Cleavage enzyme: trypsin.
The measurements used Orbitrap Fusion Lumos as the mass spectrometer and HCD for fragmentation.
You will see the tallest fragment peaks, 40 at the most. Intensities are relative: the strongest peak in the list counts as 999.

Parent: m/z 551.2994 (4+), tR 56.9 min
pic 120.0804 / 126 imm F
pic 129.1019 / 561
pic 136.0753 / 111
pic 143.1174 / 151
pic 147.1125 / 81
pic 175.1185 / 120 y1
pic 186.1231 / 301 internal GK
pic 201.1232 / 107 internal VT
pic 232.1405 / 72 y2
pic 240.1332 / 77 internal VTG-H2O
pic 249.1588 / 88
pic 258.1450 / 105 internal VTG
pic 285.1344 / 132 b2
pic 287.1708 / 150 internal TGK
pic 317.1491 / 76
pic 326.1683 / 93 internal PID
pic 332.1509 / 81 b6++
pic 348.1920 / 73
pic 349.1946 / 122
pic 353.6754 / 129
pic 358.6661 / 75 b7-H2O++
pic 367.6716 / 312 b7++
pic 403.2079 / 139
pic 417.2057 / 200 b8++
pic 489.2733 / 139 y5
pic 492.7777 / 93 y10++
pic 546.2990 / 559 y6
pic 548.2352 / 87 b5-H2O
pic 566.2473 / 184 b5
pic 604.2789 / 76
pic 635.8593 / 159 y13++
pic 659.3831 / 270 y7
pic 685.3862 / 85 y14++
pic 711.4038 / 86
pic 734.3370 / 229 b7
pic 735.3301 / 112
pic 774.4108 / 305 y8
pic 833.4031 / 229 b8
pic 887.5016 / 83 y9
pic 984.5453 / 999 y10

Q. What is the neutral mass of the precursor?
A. Neutral mass = 4 × (m/z − 1.00728) = 2201.168 Da.

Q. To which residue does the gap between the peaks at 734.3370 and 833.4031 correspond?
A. Observed difference: 99.0661. Matching residue: valine (V). Residue mass: 99.0684.

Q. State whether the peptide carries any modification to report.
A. No, there is none to report.

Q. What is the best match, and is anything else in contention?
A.
1) FHGHSPAVVTGKPIDLGGSLGR (99%)

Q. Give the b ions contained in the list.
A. b2, b5, b6, b7 and b8.

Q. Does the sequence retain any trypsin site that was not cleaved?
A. No, none.

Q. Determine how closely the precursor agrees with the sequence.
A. Error in ppm: -0.9 (calculated m/z 551.2999).